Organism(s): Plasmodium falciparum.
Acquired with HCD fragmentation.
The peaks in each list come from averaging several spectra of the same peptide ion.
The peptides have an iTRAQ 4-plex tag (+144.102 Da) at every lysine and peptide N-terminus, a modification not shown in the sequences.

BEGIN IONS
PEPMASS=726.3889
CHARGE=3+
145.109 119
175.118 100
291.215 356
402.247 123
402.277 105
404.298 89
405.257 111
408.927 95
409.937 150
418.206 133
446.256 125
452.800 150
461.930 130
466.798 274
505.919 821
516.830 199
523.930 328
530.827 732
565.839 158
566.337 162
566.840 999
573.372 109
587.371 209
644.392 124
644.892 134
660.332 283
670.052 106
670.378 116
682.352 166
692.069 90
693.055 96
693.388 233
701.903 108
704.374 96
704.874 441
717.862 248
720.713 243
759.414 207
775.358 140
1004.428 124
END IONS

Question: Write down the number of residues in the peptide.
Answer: 14 residues in total.

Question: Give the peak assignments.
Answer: 175.118 y1, 418.206 y3, 660.332 y5, 775.358 y6, 1004.428 y8, 402.277 b3²⁺, 466.798 b4²⁺, 530.827 b5²⁺, 587.371 b6²⁺, 644.392 b7²⁺, 701.903 b8²⁺, 759.414 b9²⁺, 693.388 b8-NH3²⁺, 720.713 p-NH3³⁺, 145.109 intact tag, 644.892 b7²⁺ isotope

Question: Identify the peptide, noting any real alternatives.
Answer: KKNEQINDDLENER
Confidence: confident

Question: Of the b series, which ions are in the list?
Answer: b3, b4, b5, b6, b7, b8 and b9.

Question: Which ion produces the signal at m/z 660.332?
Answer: The ion at m/z 660.332 is y5, corresponding to the last 5 residues (LENER), charge 1+.